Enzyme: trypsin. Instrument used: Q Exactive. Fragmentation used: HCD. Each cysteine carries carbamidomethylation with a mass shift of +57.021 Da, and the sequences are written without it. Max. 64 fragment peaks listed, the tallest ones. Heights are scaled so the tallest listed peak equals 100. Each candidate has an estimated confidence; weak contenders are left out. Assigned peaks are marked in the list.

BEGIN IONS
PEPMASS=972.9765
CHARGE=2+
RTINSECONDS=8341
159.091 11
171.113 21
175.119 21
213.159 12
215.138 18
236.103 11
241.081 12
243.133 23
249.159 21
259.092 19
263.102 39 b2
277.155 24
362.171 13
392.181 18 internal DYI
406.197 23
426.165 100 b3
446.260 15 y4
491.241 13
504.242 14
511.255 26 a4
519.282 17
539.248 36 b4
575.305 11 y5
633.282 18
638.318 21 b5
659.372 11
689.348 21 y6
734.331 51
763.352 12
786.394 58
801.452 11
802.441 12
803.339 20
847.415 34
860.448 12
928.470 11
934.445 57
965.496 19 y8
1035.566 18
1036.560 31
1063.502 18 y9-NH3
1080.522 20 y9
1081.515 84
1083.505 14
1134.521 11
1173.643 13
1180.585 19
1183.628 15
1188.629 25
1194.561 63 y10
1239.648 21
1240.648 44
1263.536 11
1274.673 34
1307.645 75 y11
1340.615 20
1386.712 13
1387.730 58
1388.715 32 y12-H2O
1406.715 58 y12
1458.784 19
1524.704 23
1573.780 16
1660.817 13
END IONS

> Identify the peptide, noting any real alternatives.
FDYIVINDYLNEAVEK - 0.90

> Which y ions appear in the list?
y4, y5, y6, y8, y9, y10, y11 and y12.

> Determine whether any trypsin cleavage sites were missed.
None.